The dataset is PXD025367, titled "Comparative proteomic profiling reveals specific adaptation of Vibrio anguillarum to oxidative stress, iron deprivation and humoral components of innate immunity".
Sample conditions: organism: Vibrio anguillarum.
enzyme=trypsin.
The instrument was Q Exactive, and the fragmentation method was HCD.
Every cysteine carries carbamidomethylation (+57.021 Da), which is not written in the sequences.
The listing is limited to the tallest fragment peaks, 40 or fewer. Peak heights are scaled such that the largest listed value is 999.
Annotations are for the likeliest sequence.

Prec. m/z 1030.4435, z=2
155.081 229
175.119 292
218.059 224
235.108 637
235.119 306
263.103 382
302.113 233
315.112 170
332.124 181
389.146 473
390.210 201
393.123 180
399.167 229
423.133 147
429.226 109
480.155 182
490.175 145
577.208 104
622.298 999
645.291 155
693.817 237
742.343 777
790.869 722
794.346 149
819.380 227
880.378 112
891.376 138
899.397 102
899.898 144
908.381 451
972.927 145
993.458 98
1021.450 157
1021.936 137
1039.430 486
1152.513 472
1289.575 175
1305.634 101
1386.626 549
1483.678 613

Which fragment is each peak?
y1 +R 175.119; y4 +GGT 390.210; y6 +TM 622.298; y8 +GD 794.346; y10 +MN 1039.430; y12 +HL 1289.575; y12(2+) 645.291; y13 +P 1386.626; y13(2+) 693.817; y14 +P 1483.678; y14(2+) 742.343; y15(2+) +P 790.869; y16(2+) +G 819.380; y17(2+) +C 899.397; y18(2+) +F 972.927; b2 +DF 263.103; b3 +C 423.133; b4 +G 480.155; b5 +P 577.208; b8 +PPH 908.381; b9 +L 1021.450; a2 235.108; a8 880.378; a9 993.458; prec-17(2+) 1021.936; int GP 155.081; int CG 218.059; int PH 235.119; int CGP 315.112; int PPPH 429.226; y17(2+) M+1 899.898

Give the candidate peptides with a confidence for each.
DFCGPPPHLMNGDTMGGTR
Probability correct: 0.99

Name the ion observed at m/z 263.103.
m/z 263.103 represents b2, namely the first 2 residues (DF), charge 1+.

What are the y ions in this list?
y1, y4, y6, y8, y10, y12, y13, y14, y15, y16, y17 and y18.